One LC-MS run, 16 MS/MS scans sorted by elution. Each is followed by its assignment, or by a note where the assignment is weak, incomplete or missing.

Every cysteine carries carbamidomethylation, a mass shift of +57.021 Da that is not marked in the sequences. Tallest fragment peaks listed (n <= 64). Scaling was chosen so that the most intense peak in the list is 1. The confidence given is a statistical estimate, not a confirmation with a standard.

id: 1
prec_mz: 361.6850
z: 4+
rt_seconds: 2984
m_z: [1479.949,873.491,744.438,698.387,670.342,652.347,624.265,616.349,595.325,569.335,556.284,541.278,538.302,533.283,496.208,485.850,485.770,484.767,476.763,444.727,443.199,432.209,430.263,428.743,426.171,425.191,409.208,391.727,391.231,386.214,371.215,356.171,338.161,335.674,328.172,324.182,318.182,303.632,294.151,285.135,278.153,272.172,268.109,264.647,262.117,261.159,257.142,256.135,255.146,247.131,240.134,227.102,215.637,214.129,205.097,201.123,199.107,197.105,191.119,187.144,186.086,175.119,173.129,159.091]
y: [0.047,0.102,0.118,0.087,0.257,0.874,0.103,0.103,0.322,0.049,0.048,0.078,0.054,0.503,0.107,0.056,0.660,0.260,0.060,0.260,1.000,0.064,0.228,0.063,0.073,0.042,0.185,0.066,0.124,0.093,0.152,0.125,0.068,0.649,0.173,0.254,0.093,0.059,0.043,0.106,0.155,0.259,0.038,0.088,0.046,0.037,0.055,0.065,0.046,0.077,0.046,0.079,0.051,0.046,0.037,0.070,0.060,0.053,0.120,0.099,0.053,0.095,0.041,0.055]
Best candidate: RGNDIAFHFNPR, near certain, 99%
PTMs: none | Specificity: one end was not made by the enzyme | Stretches of unproven order: R1-G2
Ions assigned:
175.119,y1+
272.172,y2+
386.214,y3+
533.283,y4+
670.342,y5+
335.674,y5++
409.208,y6++
444.727,y7++
214.129,b2+
328.172,b3+
443.199,b4+
556.284,b5+
255.146,y2-NH3+
197.105,b2-NH3+
425.191,b4-H2O+
426.171,b4-NH3+
356.171,int. AFH

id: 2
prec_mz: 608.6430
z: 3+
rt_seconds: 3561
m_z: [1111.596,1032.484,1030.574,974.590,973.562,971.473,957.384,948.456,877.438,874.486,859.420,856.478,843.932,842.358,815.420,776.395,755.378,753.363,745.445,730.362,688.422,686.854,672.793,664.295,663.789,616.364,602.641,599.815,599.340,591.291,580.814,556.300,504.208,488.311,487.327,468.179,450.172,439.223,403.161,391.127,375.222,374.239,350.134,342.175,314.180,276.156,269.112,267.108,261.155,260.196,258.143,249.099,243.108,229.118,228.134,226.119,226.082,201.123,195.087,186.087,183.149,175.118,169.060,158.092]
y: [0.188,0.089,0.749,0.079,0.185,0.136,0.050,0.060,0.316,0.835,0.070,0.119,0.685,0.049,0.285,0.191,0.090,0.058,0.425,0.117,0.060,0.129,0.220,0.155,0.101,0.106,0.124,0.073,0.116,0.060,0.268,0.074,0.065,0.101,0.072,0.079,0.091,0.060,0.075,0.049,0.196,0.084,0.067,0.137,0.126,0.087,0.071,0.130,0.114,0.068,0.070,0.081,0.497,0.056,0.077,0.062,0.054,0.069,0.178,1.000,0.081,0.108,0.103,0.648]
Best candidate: HGGLSPDLQSMEQIRR, very likely, 90%
PTMs: none | Specificity: one end was not made by the enzyme | Stretches of unproven order: G3-L4, P6-D7, L8-R15
Ions assigned:
175.118,y1+
580.814,y9++
686.854,y11++
730.362,y12++
815.420,y14++
843.932,y15++
195.087,b2+
664.295,b7+
158.092,y1-NH3+
602.641,parent-H2O+++
228.134,int. GGL
258.143,int. GLS

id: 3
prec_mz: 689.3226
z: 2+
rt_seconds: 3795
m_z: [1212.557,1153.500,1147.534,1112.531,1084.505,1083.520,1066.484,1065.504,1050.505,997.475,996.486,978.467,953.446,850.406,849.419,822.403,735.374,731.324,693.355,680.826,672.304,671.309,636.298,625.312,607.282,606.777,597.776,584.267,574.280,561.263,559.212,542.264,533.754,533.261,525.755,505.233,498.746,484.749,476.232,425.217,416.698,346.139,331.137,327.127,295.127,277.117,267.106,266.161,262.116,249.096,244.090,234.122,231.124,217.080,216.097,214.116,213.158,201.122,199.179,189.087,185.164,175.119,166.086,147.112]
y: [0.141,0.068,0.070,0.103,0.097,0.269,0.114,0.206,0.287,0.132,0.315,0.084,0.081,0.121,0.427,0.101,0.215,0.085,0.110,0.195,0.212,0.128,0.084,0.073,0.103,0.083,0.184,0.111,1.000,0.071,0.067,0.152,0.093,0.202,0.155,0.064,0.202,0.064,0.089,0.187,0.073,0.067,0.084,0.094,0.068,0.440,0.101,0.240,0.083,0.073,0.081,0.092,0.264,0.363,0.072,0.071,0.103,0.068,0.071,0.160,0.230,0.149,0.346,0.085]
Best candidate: KHPDASVNFSEF, near certain, 99%
PTMs: none | Specificity: one end was not made by the enzyme | Stretches of unproven order: K1-H2, P3-V7
Ions assigned:
166.086,y1+
295.127,y2+
266.161,b2+
735.374,b7+
849.419,b8+
425.217,b8++
996.486,b9+
498.746,b9++
1083.520,b10+
542.264,b10++
1212.557,b11+
606.777,b11++
277.117,y2-H2O+
416.698,b8-NH3++
978.467,b9-H2O+
1065.504,b10-H2O+
1066.484,b10-NH3+
533.261,b10-H2O++
533.754,b10-NH3++
597.776,b11-H2O++
189.087,int. SE-CO
214.116,int. VN
217.080,int. SE
234.122,int. NF-CO
262.116,int. NF
584.267,int. PDASVN
607.282,b11++ M+1

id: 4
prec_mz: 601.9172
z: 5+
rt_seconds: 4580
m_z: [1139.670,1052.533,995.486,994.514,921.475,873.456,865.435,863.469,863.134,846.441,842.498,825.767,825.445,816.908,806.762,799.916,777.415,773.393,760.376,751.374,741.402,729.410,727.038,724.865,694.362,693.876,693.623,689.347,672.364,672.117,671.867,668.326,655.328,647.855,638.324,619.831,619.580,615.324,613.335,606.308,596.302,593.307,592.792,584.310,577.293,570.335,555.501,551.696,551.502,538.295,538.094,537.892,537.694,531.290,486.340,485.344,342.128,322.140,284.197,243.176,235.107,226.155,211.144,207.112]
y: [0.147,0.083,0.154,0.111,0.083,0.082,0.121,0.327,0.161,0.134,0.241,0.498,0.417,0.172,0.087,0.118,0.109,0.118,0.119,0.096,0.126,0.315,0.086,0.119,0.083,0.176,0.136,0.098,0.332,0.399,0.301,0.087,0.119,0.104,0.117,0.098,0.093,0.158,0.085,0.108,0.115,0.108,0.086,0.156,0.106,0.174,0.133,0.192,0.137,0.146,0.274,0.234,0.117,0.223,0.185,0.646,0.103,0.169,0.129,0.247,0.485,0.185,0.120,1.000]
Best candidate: AYSPLGSPNRPWAKPEDPSLLEDPKIK, very likely, 90%
PTMs: none | Protein match: Aldose reductase-related protein 2 (AKR1B8, O08782) | Organism: Cricetulus griseus | Specificity: one end was not made by the enzyme | Stretches of unproven order: A1-Y2, G6-S7, N9-D17, S19-L20, E22-D23, P24-K27
Ions assigned:
485.344,y4+
243.176,y4++
729.410,y6+
842.498,y7+
1139.670,y10+
570.335,y10++
777.415,y20+++
825.445,y22+++
863.134,y23+++
537.694,y24^5
235.107,b2+
322.140,b3+
773.393,b8+
655.328,b18+++
207.112,a2+
342.128,int. PED
537.892,y24^5 M+1
538.094,y24^5 M+2
538.295,y24^5 M+3
863.469,y23+++ M+1

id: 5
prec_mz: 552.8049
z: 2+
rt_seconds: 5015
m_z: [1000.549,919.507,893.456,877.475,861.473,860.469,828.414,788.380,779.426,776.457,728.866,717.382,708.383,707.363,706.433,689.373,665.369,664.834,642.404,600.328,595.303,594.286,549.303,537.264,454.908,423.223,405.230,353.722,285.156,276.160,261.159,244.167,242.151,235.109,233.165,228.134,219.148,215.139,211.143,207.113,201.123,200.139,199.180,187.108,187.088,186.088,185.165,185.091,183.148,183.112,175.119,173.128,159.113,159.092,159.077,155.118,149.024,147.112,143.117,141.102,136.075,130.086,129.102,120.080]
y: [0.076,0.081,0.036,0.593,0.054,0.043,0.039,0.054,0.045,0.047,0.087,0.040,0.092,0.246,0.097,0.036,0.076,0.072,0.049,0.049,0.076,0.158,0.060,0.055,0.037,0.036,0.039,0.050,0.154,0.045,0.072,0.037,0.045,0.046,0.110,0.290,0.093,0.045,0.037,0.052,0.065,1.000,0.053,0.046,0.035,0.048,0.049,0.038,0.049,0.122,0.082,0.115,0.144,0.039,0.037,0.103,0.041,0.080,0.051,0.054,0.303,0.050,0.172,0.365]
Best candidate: NIGILGNFEK, near certain, 99%
PTMs: none | Specificity: one end was not made by the enzyme | Stretches of unproven order: N1-I2, F8-E9
Ions assigned:
147.112,y1+
423.223,y3+
537.264,y4+
594.286,y5+
707.363,y6+
877.475,y8+
228.134,b2+
285.156,b3+
129.102,y1-H2O+
130.086,y1-NH3+
200.139,a2+
120.080,imm(F)

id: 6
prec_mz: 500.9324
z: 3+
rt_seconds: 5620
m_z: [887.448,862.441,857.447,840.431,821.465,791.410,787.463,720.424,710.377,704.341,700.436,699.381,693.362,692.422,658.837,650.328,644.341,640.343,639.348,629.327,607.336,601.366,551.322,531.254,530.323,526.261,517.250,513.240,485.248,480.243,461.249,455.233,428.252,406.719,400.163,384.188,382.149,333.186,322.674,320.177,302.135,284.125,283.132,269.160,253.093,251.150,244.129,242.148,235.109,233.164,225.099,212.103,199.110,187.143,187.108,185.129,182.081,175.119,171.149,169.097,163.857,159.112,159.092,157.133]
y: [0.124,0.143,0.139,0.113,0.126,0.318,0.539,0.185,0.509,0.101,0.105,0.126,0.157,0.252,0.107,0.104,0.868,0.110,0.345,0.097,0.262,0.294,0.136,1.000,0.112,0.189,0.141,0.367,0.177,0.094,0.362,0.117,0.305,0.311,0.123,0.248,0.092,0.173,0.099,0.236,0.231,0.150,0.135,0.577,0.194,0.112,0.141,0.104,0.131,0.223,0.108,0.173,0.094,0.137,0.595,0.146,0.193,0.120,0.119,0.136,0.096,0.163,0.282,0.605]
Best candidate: ALKDPNAFLFDHL, near certain, 99%
PTMs: none | Protein match: Eukaryotic translation initiation factor 3 subunit M (Eif3m, G3GZB1) | Organism: Cricetulus griseus | Specificity: one end was not made by the enzyme | Stretches of unproven order: A1-L2, K3-D4, P5-N6, H12-L13
Ions assigned:
269.160,y2+
384.188,y3+
531.254,y4+
644.341,y5+
322.674,y5++
791.410,y6+
862.441,y7+
658.837,y11++
185.129,b2+
428.252,b4+
639.348,b6+
320.177,b6++
710.377,b7+
857.447,b8+
251.150,y2-H2O+
513.240,y4-H2O+
480.243,y8-NH3++
650.328,y11-NH3++
693.362,b7-NH3+
840.431,b8-NH3+
157.133,a2+
212.103,int. PN
225.099,int. DH-CO
244.129,int. KD
253.093,int. DH
400.163,int. FDH

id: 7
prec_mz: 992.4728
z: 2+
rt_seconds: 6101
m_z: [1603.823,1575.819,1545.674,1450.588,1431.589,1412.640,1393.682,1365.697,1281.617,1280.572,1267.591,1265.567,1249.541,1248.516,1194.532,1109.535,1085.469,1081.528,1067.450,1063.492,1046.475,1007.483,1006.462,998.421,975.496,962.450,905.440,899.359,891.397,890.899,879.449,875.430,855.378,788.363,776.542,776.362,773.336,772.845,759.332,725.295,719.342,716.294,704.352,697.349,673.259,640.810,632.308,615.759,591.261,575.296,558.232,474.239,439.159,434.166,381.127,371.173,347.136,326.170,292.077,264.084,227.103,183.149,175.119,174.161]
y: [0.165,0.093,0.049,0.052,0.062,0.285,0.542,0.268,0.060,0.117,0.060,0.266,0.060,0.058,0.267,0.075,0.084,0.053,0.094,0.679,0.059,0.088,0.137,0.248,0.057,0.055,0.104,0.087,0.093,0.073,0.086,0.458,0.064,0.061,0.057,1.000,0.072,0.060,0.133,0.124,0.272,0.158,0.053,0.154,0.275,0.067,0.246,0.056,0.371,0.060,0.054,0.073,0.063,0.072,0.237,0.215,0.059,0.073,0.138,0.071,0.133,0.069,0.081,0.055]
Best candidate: IDRYTQQGFGNLPICMA, very likely, 85%
PTMs: only the fixed ones | Protein match: Monofunctional C1-tetrahydrofolate synthase, mitochondrial (Mthfd1l, G3GU10) | Organism: Cricetulus griseus | Specificity: one end was not made by the enzyme | Stretches of unproven order: I1-Q7, G10-N11, P13-I14, C15-A17
Ions assigned:
381.127,y3+
591.261,y5+
704.352,y6+
905.440,b7+
962.450,b8+
1109.535,b9+
640.810,b11++
1393.682,b12+
697.349,b12++
1603.823,b14+
632.308,b5-NH3+
1365.697,a12+
1575.819,a14+
371.173,int. PIC

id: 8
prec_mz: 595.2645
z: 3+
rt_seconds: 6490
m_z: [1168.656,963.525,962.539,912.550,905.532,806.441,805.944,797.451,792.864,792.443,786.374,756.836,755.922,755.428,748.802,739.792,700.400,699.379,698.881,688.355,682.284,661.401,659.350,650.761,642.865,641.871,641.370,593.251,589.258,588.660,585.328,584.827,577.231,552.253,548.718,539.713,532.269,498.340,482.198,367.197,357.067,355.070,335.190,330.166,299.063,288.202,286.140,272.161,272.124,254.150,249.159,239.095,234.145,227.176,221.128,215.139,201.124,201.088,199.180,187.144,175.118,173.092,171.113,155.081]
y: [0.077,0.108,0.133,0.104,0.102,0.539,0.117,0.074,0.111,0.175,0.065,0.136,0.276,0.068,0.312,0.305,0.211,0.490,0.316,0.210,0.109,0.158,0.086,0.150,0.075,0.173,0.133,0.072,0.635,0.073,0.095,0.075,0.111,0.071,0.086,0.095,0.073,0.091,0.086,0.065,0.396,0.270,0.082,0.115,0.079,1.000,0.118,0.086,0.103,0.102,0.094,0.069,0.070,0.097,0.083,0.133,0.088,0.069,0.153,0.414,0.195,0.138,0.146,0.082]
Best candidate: EAALVDMVNDGVEDLR plus a calcium ion in place of two protons (+37.947 Da), site not determined, very likely, 90%
Ions assigned:
175.118,y1+
288.202,y2+
532.269,y4+
688.355,y6+
593.251,y10++
650.761,y11++
756.836,y13++
552.253,y15+++
201.088,b2+
272.124,b3+
367.197,b4-H2O+
173.092,a2+
589.258,parent-H2O+++
286.140,int. GVE

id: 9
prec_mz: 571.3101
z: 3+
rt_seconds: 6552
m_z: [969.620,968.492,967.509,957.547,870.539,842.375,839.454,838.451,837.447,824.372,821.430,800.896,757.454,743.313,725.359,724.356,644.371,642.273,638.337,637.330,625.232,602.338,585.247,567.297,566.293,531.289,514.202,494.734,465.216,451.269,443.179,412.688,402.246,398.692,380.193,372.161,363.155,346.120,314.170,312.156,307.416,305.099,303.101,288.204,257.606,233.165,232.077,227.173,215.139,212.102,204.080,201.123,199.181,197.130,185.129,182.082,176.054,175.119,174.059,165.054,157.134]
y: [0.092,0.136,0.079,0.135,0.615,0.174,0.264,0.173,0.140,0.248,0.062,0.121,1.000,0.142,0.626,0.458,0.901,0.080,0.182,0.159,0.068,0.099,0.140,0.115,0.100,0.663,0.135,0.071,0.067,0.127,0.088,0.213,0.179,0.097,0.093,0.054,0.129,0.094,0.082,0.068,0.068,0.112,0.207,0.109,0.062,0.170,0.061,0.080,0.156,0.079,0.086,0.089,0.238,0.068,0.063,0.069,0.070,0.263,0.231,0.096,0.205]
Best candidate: CANPAAGTVILLENLR, near certain, 99%
PTMs: only the fixed ones | Specificity: one end was not made by the enzyme | Stretches of unproven order: C1-A2
Ions assigned:
175.119,y1+
288.204,y2+
402.246,y3+
531.289,y4+
644.371,y5+
757.454,y6+
870.539,y7+
969.620,y8+
232.077,b2+
346.120,b3+
443.179,b4+
514.202,b5+
585.247,b6+
642.273,b7+
743.313,b8+
842.375,b9+
625.232,b7-NH3+
824.372,b9-H2O+
204.080,a2+
201.123,int. TV
212.102,int. NP

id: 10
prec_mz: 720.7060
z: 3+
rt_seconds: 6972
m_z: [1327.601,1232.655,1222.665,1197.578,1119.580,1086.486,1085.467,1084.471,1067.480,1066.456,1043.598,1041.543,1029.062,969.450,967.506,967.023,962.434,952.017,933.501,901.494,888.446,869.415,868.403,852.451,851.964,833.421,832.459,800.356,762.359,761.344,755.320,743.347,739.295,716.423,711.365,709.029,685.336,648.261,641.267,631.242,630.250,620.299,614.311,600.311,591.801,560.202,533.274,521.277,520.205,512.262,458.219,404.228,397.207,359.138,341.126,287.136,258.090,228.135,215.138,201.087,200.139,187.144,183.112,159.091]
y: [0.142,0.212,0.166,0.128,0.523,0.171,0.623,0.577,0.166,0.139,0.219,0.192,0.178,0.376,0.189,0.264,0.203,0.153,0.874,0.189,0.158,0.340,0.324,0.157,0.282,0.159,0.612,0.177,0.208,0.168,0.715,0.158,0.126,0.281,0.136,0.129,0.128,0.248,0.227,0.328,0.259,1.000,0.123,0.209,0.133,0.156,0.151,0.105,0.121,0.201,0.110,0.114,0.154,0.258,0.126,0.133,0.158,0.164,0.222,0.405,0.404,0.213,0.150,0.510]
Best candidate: CPTVNLDKLWTLVSEQTR, near certain, 99%
PTMs: only the fixed ones | Specificity: one end was not made by the enzyme | Stretches of unproven order: C1-P2, N5-L6, L12-V13, Q16-R18
Ions assigned:
404.228,y3+
533.274,y4+
620.299,y5+
832.459,y7+
933.501,y8+
1119.580,y9+
1232.655,y10+
851.964,y14++
901.494,y15++
952.017,y16++
258.090,b2+
359.138,b3+
685.336,b6+
800.356,b7+
1041.543,b9+
521.277,b9++
614.311,b10++
341.126,b3-H2O+
512.262,b9-H2O++
159.091,imm(W)

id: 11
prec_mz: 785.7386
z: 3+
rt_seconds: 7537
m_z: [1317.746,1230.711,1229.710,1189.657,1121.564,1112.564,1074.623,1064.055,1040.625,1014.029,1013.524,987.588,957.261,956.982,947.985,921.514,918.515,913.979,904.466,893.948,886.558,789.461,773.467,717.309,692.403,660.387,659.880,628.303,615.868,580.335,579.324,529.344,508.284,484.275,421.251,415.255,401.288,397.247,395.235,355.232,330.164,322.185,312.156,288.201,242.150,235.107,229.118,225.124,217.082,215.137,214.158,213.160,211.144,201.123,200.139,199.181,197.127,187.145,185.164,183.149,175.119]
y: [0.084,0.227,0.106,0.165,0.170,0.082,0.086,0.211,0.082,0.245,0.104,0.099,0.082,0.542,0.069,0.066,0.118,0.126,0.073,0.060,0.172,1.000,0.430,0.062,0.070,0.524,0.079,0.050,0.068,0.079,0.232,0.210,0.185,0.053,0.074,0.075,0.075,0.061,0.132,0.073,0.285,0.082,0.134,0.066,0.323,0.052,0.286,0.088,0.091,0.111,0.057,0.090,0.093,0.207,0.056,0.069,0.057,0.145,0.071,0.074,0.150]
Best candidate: LDTLSEESYKDSTLIMQLLR, near certain, 99%
PTMs: none | Specificity: one end was not made by the enzyme | Stretches of unproven order: S5-Y9
Ions assigned:
175.119,y1+
288.201,y2+
401.288,y3+
529.344,y4+
660.387,y5+
773.467,y6+
886.558,y7+
987.588,y8+
1074.623,y9+
1189.657,y10+
1317.746,y11+
956.982,y16++
1013.524,y17++
1064.055,y18++
1121.564,y19++
229.118,b2+
330.164,b3+
322.185,y5-NH3++
904.466,y15-H2O++
947.985,y16-H2O++
1112.564,y19-H2O++
312.156,b3-H2O+
201.123,a2+
187.145,int. TL-CO
197.127,int. TL-H2O
215.137,int. TL
217.082,int. DT
242.150,int. QL
355.232,int. QLL
415.255,int. STLI
1014.029,y17++ M+1

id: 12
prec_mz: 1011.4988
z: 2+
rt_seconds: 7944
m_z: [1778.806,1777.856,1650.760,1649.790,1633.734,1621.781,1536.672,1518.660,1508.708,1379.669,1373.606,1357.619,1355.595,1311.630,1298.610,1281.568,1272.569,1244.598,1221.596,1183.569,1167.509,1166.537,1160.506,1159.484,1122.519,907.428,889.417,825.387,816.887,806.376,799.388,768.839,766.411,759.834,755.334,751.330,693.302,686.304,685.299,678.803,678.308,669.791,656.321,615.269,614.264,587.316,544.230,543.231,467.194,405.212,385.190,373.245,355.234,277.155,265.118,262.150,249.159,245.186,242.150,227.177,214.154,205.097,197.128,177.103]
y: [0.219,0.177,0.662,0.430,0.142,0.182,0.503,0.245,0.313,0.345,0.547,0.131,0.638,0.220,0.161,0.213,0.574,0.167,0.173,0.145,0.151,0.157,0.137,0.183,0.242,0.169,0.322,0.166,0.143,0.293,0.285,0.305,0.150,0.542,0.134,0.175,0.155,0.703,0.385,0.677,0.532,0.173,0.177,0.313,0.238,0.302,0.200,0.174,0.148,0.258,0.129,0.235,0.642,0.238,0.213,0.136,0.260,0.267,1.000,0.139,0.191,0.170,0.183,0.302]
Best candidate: GFFDPNTHENLTYLQLL, near certain, 99%
PTMs: none | Specificity: one end was not made by the enzyme | Stretches of unproven order: G1-F2, F3-D4, P5-N10
Ions assigned:
245.186,y2+
373.245,y3+
205.097,b2+
467.194,b4+
1159.484,b10+
1272.569,b11+
1373.606,b12+
1536.672,b13+
768.839,b13++
1649.790,b14+
825.387,b14++
889.417,b15++
227.177,y2-H2O+
355.234,y3-H2O+
1355.595,b12-H2O+
678.308,b12-H2O++
678.803,b12-NH3++
1518.660,b13-H2O+
759.834,b13-H2O++
177.103,a2+
405.212,int. YLQ

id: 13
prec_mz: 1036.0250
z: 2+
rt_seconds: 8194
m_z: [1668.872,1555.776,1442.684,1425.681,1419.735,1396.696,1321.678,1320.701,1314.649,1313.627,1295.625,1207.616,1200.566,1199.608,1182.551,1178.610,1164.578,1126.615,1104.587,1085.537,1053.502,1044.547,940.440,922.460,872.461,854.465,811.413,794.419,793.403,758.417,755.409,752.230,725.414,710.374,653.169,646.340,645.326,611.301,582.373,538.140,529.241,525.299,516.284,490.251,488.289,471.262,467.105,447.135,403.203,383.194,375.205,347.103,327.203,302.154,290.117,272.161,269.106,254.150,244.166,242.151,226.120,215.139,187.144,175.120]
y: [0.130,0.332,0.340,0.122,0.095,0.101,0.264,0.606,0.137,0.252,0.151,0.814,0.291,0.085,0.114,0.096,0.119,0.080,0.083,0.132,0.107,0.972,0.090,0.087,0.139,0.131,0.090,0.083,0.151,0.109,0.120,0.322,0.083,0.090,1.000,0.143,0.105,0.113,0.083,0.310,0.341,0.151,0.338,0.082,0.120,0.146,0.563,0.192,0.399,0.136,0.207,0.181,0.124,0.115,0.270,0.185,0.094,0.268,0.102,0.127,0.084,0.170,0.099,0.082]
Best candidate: ITGMLLEIDNSELLHMLE, near certain, 99%
PTMs: none | Specificity: one end was not made by the enzyme | Stretches of unproven order: I1-T2, N10-E12, H15-E18
Ions assigned:
529.241,y4+
755.409,y6+
1085.537,y9+
1200.566,y10+
1313.627,y11+
1442.684,y12+
1555.776,y13+
1668.872,y14+
215.139,b2+
272.161,b3+
403.203,b4+
516.284,b5+
758.417,b7+
1182.551,y10-H2O+
1295.625,y11-H2O+
1425.681,y12-NH3+
254.150,b3-H2O+
187.144,a2+
244.166,a3+
375.205,a4+
488.289,a5+
290.117,int. TGM
302.154,int. GML

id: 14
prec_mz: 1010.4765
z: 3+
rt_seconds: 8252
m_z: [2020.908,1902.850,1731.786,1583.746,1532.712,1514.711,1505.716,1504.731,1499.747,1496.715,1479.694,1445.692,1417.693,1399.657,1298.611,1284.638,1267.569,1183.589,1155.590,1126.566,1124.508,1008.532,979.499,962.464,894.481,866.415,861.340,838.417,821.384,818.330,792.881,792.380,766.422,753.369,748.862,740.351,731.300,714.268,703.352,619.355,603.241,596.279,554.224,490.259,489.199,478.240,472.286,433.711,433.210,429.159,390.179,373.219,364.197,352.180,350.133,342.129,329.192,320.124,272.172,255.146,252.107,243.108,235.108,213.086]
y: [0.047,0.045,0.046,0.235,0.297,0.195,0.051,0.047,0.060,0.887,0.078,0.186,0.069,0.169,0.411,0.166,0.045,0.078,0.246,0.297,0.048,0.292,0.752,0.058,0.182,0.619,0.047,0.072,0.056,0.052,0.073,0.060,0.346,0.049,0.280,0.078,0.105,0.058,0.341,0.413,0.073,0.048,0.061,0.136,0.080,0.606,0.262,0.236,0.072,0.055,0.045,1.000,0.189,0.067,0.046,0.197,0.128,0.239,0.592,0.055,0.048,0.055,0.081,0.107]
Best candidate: [+43.0058]-ALHNPQYIFGDFSPDEFNQFFVTPR, likely, 65%
Ions assigned:
272.172,y2+
373.219,y3+
472.286,y4+
619.355,y5+
766.422,y6+
894.481,y7+
1008.532,y8+
1155.590,y9+
1284.638,y10+
1399.657,y11+
1496.715,y12+
748.862,y12++
1583.746,y13+
792.380,y13++
1902.850,y16+
255.146,y2-NH3+
1479.694,y12-NH3+
740.351,y12-NH3++
213.086,int. PD
235.108,int. FS
243.108,int. NQ
252.107,int. HN
320.124,int. FGD
342.129,int. PDE
350.133,int. DFS
390.179,int. FNQ
429.159,int. SPDE
433.210,int. IFGD
489.199,int. PDEF
603.241,int. PDEFN
731.300,int. PDEFNQ
792.881,y13++ M+1

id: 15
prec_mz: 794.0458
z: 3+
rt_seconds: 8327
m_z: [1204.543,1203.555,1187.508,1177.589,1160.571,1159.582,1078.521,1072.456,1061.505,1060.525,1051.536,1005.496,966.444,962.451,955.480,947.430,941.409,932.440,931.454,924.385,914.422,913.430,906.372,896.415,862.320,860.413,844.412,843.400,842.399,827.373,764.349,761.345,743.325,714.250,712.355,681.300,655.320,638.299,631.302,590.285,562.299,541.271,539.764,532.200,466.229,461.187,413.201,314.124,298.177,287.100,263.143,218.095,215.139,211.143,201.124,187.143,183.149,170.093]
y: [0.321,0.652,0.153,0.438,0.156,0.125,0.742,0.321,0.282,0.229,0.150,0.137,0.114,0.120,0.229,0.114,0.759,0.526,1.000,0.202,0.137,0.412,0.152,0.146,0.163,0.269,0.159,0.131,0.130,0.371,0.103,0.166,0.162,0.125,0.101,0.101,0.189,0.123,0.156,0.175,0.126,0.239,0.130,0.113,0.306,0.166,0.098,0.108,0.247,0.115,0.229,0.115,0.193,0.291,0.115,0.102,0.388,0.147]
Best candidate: IGYNPDTVAFVPISGWNGDNML, very likely, 90%
PTMs: none | Specificity: one end was not made by the enzyme | Stretches of unproven order: I1-T7, P12-S14, G15-N20, M21-L22
Ions assigned:
263.143,y2+
906.372,y8+
1203.555,y11+
761.345,b7+
860.413,b8+
931.454,b9+
1078.521,b10+
1177.589,b11+
842.399,b8-H2O+
914.422,b9-NH3+
1061.505,b10-NH3+
1159.582,b11-H2O+
1160.571,b11-NH3+
183.149,int. PI-CO
201.124,int. TV
211.143,int. PI
287.100,int. NGD
298.177,int. PIS
413.201,int. PDTV
655.320,int. PISGWN
843.400,b8-H2O+ M+1

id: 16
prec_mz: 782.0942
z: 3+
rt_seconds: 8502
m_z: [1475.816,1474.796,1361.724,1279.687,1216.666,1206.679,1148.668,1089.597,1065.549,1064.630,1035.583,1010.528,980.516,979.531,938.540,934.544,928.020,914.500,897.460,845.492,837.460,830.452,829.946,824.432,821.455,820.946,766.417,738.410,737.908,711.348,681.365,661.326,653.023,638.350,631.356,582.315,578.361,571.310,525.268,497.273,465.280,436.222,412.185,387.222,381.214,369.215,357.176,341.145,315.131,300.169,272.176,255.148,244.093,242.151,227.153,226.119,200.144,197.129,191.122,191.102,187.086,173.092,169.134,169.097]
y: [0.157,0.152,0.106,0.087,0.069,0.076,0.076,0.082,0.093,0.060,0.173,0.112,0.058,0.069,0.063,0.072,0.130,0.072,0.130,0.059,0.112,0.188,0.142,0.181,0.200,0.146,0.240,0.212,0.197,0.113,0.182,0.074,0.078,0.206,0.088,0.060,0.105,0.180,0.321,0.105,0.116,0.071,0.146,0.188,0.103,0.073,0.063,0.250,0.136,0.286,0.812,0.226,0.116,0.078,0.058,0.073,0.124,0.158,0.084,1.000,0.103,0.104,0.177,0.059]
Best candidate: WLPAGDALLQMITIHLPSPVTA, near certain, 99%
PTMs: none | Specificity: one end was not made by the enzyme | Stretches of unproven order: W1-L2, P3-A7, L9-Q10, H15-L16, P17-S18, P19-V20, T21-A22
Ions assigned:
191.102,y2+
387.222,y4+
571.310,y6+
821.455,y8+
934.544,y9+
1035.583,y10+
1148.668,y11+
1279.687,y12+
300.169,b2+
711.348,b7+
824.432,b8+
979.531,b18++
173.092,y2-H2O+
369.215,y4-H2O+
631.356,y12-H2O++
272.176,a2+
226.119,int. PAG
244.093,int. AGD
315.131,int. AGDA
341.145,int. PAGD
357.176,int. GDAL
381.214,int. PSPV
412.185,int. PAGDA
465.280,int. ITIH
525.268,int. PAGDAL

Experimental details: The sample was sourced from Cricetulus griseus. Recorded for this sample: strain: CHO-K1 (monoclonal antibody producing); material: cells; medium: SFM-II; treatment: 37 °C (no shift). The protease used was trypsin. Data were collected with HCD fragmentation on Orbitrap Eclipse.